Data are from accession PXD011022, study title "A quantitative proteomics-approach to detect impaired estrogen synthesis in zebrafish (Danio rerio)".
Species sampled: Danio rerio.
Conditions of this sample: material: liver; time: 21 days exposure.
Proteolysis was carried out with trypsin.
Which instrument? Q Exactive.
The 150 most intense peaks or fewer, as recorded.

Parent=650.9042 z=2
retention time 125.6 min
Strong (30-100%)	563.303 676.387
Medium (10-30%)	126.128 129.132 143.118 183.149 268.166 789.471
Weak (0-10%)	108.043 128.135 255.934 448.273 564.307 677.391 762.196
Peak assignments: reporter 126.128, reporter 128.135, reporter 129.132, int. PIG 268.166, b2 448.273, b3 563.303, b3 iso1 564.307, b4 676.387, b4 iso1 677.391, b5 789.471
Suggested sequence: (+229.16)-FADILPIGLL [probable, 85%]
Modifications: a TMT 6/10/11-plex tag on the N-terminus
Chemical formula: C61[13C]4H106N11[15N]O15
Precursor mass error: -5.1 ppm
Matched intensity: 84%
Protein: Cytochrome P450 2K22 (cyp2k22, A0AC58J0Y3)
Residues: 369-378
Peptide ends: one end was not made by the enzyme
Residues the ladder does not order: F1-A2, P6-L10